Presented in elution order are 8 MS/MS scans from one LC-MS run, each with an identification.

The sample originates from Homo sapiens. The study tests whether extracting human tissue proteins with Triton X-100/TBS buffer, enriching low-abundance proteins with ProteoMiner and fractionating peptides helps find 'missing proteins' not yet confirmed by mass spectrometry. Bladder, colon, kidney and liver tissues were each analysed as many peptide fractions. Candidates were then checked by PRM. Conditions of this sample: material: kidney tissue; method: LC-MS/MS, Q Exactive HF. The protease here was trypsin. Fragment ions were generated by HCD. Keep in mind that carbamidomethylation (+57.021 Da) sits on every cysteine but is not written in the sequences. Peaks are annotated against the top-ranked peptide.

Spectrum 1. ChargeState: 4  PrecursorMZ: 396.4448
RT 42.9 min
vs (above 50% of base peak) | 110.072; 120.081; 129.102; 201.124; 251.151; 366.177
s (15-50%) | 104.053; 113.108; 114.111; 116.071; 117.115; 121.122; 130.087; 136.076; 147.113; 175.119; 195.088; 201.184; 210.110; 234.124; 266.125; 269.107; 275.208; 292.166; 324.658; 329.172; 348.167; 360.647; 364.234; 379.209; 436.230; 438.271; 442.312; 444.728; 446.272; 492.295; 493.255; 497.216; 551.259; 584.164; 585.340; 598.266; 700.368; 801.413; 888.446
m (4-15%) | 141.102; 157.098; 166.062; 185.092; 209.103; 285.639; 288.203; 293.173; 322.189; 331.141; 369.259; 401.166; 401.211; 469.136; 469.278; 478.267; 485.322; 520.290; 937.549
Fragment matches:
- 147.113: y1 +K
- 275.208: y2 +K
- 438.271: y3 +Y
- 585.340: y4 +F
- 293.173: y4^2
- 700.368: y5 +D
- 234.124: y5^3
- 801.413: y6 +T
- 401.211: y6^2
- 888.446: y7 +S
- 444.728: y7^2
- 493.255: y8^2 +P
- 329.172: y8^3
- 366.177: b3 +DIH
- 497.216: b4 +M
- 598.266: b5 +T
- 348.167: b6^2 +P
- 129.102: y1-H2O
- 130.087: y1-NH3
- 201.124: a2
- 157.098: internal PS-CO
- 185.092: internal PS
- 251.151: internal IH
- 269.107: internal HM
- 292.166: internal YK
- 401.166: internal PSTD
- 104.053: immonium M
- 110.072: immonium H
- 120.081: immonium F
- 136.076: immonium Y
Potential peptides:
#1 DIHMTPSTDFYKK (confident)
Calculated monoisotopic mass: 1581.7497 Da
Precursor neutral mass: 1581.750 Da
Order not shown by the fragments: D1-H3

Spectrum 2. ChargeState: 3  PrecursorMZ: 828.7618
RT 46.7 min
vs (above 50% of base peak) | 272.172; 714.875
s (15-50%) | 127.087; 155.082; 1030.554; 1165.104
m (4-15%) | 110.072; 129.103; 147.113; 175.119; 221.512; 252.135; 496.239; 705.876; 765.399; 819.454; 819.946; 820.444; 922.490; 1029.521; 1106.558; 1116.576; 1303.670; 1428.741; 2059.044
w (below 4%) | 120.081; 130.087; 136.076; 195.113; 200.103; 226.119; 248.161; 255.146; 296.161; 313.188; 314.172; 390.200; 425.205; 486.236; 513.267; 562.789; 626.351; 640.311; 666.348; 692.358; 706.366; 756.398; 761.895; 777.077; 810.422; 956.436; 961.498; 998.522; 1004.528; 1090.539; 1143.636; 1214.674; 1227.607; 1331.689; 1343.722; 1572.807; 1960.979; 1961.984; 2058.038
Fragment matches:
- 175.119: y1 +R
- 272.172: y2 +P
- 961.498: y9
- 1090.539: y10 +E
- 1227.607: y11 +H
- 706.366: y13^2 +LA
- 922.490: y17^2
- 1116.576: y20^2 +PQY
- 1165.104: y21^2 +P
- 777.077: y21^3
- 155.082: b2 +GP
- 252.135: b3 +P
- 640.311: b6 +PQY
- 761.895: b14^2
- 998.522: b19^2
- 1106.558: b21^2 +TD
- 255.146: y2-NH3
- 127.087: a2
- 195.113: internal PP
- 226.119: internal PQ
- 486.236: internal PPQY
- 110.072: immonium H
- 136.076: immonium Y
Potential peptides:
#1 GPPPQYPHVVLAHETTTAVTDPR selected as M+1 (fairly confident)
Calculated monoisotopic mass: 2482.2605 Da
Precursor neutral mass: 2483.264 Da (M+1 peak)
Order not shown by the fragments: G1-P2, P4-Y6, P7-V10, L11-A12, T15-V19, T20-D21

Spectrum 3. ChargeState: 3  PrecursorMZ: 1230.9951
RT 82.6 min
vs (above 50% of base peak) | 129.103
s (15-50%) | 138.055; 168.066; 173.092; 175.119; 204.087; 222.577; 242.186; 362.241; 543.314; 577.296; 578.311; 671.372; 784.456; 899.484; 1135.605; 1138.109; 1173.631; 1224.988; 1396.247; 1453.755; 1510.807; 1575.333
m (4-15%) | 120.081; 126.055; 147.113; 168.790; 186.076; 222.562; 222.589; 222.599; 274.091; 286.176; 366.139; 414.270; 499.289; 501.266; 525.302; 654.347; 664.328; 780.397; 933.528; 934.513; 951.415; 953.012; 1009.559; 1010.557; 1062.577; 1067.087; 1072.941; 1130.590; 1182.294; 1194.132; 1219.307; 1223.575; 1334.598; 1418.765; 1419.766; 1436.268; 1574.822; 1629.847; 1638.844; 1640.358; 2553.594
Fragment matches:
- 147.113: y1 +K
- 362.241: y3 +SK
- 578.311: y5 +TD
- 933.528: y8 +LEI
- 1062.577: y9 +E
- 1418.765: y12 +DKL
- 953.012: y16^2
- 1009.559: y17^2 +L
- 1396.247: y25^2
- 1453.755: y26^2 +D
- 1638.844: y29^2 +EQL
- 1135.605: y30^3 +K
- 173.092: b2 +TA
- 286.176: b3 +I
- 414.270: b4 +K
- 543.314: b5 +E
- 671.372: b6 +Q
- 784.456: b7 +L
- 899.484: b8 +D
- 780.397: b15^2
- 1194.132: b22^2
- 129.103: y1-H2O
- 1629.847: y29-H2O^2
- 525.302: b5-H2O
- 654.347: b6-NH3
- 1224.988: prec-NH3^3
- 499.289: internal IKEQ
- 501.266: internal EKDK
- 1419.766: y12 13C
Potential peptides:
#1 TAIKEQLDSSNSTIAILQTEKDKLELEITDSKK selected as M+1 (fairly confident)
Calculated monoisotopic mass: 3688.9622 Da
Precursor neutral mass: 3689.963 Da (M+1 peak)
Order not shown by the fragments: T1-A2, S9-A15, Q18-K21, K23-L24, L26-I28, T29-D30, S31-K32

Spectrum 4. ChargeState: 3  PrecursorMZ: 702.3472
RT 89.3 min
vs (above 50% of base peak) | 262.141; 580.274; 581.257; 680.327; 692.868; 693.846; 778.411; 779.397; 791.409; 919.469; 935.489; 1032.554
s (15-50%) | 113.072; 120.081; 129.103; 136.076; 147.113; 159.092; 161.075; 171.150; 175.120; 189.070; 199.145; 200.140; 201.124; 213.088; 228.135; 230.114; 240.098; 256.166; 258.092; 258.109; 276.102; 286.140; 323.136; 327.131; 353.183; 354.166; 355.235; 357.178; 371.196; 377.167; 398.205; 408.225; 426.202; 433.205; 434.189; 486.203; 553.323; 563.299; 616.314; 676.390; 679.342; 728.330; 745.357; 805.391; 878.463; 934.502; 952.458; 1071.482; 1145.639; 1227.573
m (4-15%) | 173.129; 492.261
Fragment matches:
- 147.113: y1 +K
- 262.141: y2 +D
- 377.167: y3 +N(deam)
- 434.189: y4 +G
- 581.257: y5 +F
- 680.327: y6 +V
- 779.397: y7 +V
- 878.463: y8 +V
- 935.489: y9 +G
- 189.070: b2 +GM
- 276.102: b3 +S
- 616.314: b6 +LNL
- 745.357: b7 +E
- 1071.482: b10 +PDN
- 1227.573: b12 +VG
- 129.103: y1-H2O
- 258.092: b3-H2O
- 486.203: b5-NH3
- 728.330: b7-NH3
- 161.075: a2
- 256.166: internal VGV
- 327.131: internal PDN
- 355.235: internal VGVV
- 357.178: internal NLE
- 426.202: internal PDNV
- 120.081: immonium F
Potential peptides:
#1 GMSLNLEPDNVGVVVFGN(deam)DK (confident)
Calculated monoisotopic mass: 2104.0147 Da
Precursor neutral mass: 2104.020 Da
Order not shown by the fragments: G1-M2, L4-L6, P8-N10

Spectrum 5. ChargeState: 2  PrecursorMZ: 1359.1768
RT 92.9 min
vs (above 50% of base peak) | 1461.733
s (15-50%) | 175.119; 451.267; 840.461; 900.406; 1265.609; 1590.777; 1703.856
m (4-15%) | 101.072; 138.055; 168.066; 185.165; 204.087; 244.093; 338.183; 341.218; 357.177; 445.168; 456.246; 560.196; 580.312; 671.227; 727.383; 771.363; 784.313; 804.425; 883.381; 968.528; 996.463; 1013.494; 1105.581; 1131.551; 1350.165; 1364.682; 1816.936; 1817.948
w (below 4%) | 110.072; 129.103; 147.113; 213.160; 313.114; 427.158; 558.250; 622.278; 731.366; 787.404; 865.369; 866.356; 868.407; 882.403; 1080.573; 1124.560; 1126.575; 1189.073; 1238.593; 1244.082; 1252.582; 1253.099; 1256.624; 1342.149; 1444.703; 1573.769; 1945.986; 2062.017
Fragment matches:
- 175.119: y1 +R
- 338.183: y2 +Y
- 451.267: y3 +L
- 580.312: y4 +E
- 727.383: y5 +F
- 840.461: y6 +L
- 968.528: y7 +Q
- 1105.581: y8 +H
- 1265.609: y9 +C
- 1364.682: y10 +V
- 1461.733: y11 +P
- 731.366: y11^2
- 1590.777: y12 +E
- 1703.856: y13 +L
- 1816.936: y14 +L
- 1945.986: y15 +E
- 213.160: b2 +VI
- 341.218: b3 +Q
- 456.246: b4 +D
- 771.363: b7 +SNN
- 900.406: b8 +E
- 1013.494: b9 +L
- 1126.575: b10 +L
- 1444.703: y11-NH3
- 1244.082: y20-NH3^2
- 882.403: b8-H2O
- 883.381: b8-NH3
- 996.463: b9-NH3
- 1238.593: b11-NH3
- 185.165: a2
- 1350.165: prec-NH3^2
- 244.093: internal QD
- 357.177: internal IQD
- 445.168: internal QDSN
- 622.278: internal PVCHQ
- 101.072: immonium Q
- 110.072: immonium H
- 1817.948: y14 13C
Potential peptides:
#1 VIQDSNNELLEPVCHQLFELYR selected as M+1 (fairly confident)
Calculated monoisotopic mass: 2715.3327 Da
Precursor neutral mass: 2716.339 Da (M+1 peak)
Order not shown by the fragments: V1-I2, S5-N7

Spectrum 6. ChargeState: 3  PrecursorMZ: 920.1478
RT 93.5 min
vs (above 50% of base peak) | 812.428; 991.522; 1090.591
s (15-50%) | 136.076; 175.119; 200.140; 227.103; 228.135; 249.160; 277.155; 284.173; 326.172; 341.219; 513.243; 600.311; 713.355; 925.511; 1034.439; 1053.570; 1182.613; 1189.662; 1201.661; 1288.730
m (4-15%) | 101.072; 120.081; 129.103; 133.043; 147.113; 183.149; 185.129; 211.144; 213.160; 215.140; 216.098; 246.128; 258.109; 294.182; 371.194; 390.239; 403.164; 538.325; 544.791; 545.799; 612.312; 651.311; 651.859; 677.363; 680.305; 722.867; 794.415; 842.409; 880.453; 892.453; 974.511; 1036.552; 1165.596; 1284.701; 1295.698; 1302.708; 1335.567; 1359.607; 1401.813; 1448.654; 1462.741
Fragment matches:
- 147.113: y1 +K
- 284.173: y2 +H
- 513.243: y4 +ND
- 612.312: y5 +V
- 713.355: y6 +T
- 812.428: y7 +V
- 925.511: y8 +I
- 1053.570: y9 +Q
- 1182.613: y10 +E
- 1295.698: y11 +I
- 228.135: b2 +NL
- 341.219: b3 +L
- 892.453: b8
- 991.522: b9 +V
- 544.791: b10^2 +P
- 1201.661: b11 +L
- 1302.708: b12 +T
- 651.859: b12^2
- 1462.741: b13 +C
- 129.103: y1-H2O
- 794.415: y7-H2O
- 1036.552: y9-NH3
- 1165.596: y10-NH3
- 1284.701: b12-H2O
- 722.867: b13-H2O^2
- 200.140: a2
- 183.149: internal PL-CO
- 211.144: internal PL
- 213.160: internal IV
- 215.140: internal LT
- 258.109: internal EQ
- 371.194: internal IEQ
- 403.164: internal CIE
- 101.072: immonium Q
- 133.043: immonium C(cam)
Potential peptides:
#1 NLLLGEHDVPLTCIEQIVTVNDHK selected as M+1 (fairly confident)
Calculated monoisotopic mass: 2756.4167 Da
Precursor neutral mass: 2757.422 Da (M+1 peak)
Order not shown by the fragments: N1-L2, L4-D8, N21-D22

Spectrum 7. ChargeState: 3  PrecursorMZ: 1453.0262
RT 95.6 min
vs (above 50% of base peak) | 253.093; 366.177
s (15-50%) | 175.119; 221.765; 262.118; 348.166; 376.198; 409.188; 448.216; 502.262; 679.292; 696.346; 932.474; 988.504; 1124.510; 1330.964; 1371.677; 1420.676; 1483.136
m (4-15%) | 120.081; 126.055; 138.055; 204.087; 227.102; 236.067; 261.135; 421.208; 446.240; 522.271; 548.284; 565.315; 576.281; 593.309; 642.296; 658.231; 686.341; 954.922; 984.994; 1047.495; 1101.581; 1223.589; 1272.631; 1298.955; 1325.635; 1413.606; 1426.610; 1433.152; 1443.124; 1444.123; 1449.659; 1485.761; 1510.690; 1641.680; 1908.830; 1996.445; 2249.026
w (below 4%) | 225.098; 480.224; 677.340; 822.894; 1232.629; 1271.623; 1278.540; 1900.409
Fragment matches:
- 175.119: y1 +R
- 502.262: y4 +PTE
- 696.346: y6 +GH
- 932.474: y8 +HV
- 1047.495: y9 +D
- 1371.677: y12 +PNL
- 686.341: y12^2
- 822.894: y14^2 +CL
- 1223.589: y21^2
- 1996.445: y35^2
- 253.093: b2 +DH
- 366.177: b3 +L
- 677.340: b12^2
- 348.166: b3-H2O
- 225.098: a2
- 227.102: internal PE
- 421.208: internal PPPE
- 480.224: internal NLDH
- 679.292: internal PPPEEE
Potential peptides:
#1 DHLPPPEEEPLVLMCGPPPMIQ(deam)YACLPNLDHVGHPTER (fairly confident)
#2 DHLPPPEEEPLVLMCGPPPMIQYACLPNLDHVGHPTER selected as M+1 (doubtful)
Calculated monoisotopic mass: 4356.0476 Da
Precursor neutral mass: 4356.057 Da
Order not shown by the fragments: D1-H2, P4-V12, L13-P17, P18-A24, C25-L26, P27-L29, H31-V32, G33-H34, P35-E37

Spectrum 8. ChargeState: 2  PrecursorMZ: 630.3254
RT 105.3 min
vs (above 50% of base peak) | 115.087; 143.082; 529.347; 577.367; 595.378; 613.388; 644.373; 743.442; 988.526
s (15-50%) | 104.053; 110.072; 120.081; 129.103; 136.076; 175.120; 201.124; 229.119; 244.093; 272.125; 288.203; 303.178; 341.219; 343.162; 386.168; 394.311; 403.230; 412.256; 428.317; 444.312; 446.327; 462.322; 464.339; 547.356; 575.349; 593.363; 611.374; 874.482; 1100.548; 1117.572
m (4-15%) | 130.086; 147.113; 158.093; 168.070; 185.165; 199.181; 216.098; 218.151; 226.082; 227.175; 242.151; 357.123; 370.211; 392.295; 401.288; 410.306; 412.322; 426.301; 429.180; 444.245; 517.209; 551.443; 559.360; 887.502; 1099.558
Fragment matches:
- 175.120: y1 +R
- 288.203: y2 +L
- 401.288: y3 +L
- 529.347: y4 +Q
- 644.373: y5 +D
- 743.442: y6 +V
- 874.482: y7 +M
- 988.526: y8 +N
- 1117.572: y9 +E
- 143.082: b1 +(carb)-V
- 272.125: b2 +E
- 386.168: b3 +N
- 517.209: b4 +M
- 158.093: y1-NH3
- 1099.558: y9-H2O
- 1100.548: y9-NH3
- 115.087: a1
- 199.181: internal LL-CO
- 216.098: internal EN-CO
- 226.082: internal EN-H2O
- 227.175: internal LL
- 242.151: internal QL
- 244.093: internal EN
- 343.162: internal VDQ
- 104.053: immonium M
Potential peptides:
#1 (carb)-VENMVDQLLR (confident)
Calculated monoisotopic mass: 1258.6340 Da
Precursor neutral mass: 1258.636 Da
Order not shown by the fragments: none